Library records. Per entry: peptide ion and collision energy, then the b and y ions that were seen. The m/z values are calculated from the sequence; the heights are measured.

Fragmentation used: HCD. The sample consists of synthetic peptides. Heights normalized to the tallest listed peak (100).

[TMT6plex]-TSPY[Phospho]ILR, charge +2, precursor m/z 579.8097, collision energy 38
175.12 100 y1
288.20 11 y2
331.22 29 b1
371.19 2 y5++
401.29 3 y3
414.70 1 y6++
418.25 50 b2
515.30 2 b3
741.37 23 y5
758.33 29 b4
828.40 21 y6
871.42 22 b5
984.50 15 b6

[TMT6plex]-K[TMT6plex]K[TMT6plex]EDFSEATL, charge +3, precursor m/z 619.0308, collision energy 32
132.10 20 y1
233.15 42 y2
294.22 1 b1++
304.19 1 y3
472.85 2 b2++
537.37 6 b3++
587.43 1 b1
594.88 44 b4++
668.42 9 b5++
711.93 16 b6++
776.45 100 b7++
811.97 68 b8++
862.50 17 b9++

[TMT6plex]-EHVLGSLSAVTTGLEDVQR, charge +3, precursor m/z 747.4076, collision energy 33
175.12 23 y1
248.64 6 b2++
298.17 19 b3++
303.18 11 y2
354.72 23 b4++
359.21 4 b1
383.23 43 b5++
402.25 34 y3
426.74 94 b6++
483.28 38 b7++
496.27 40 b2
517.27 26 y4
526.80 72 b8++
562.32 51 b9++
595.34 47 b3
611.85 23 b10++
646.32 40 y5
662.38 11 b11++
708.42 32 b4
738.39 4 y14++
741.41 11 b13++
759.40 26 y6
765.45 15 b5
816.42 87 y7
852.48 19 b6
917.47 68 y8
965.56 11 b7
1018.52 100 y9
1052.59 6 b8
1117.58 38 y10
1123.63 11 b9
1188.62 17 y11
1222.70 9 b10
1275.65 17 y12

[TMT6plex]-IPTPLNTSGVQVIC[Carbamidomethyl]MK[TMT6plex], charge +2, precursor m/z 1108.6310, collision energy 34
343.25 100 b1
376.28 23 y1
440.31 4 b2
507.32 12 y2
541.35 19 b3
667.35 30 y3
751.49 6 b5
780.43 28 y4
838.46 14 y13++
865.53 5 b6
879.50 13 y5
937.51 19 y15++
966.58 3 b7
1007.56 17 y6
1053.61 3 b8
1106.63 4 y7
1110.64 4 b9
1163.65 11 y8
1209.70 6 b10
1250.68 11 y9
1337.76 4 b11
1351.73 8 y10
1436.83 5 b12
1465.77 10 y11
1549.92 2 b13
1675.91 8 y13
1874.01 11 y15

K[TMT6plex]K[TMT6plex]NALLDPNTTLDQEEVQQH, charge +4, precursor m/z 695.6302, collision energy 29
156.08 45 y1
284.14 5 y2
412.19 5 y3
450.81 5 b4++
507.35 10 b5++
511.26 10 y4
518.65 10 b10+++
563.89 25 b6++
621.40 100 b7++
640.30 10 y5
726.95 20 b9++
769.35 10 y6
777.47 10 b10++
828.00 10 b11++
942.05 5 b13++
1012.43 15 y8
1125.52 10 y9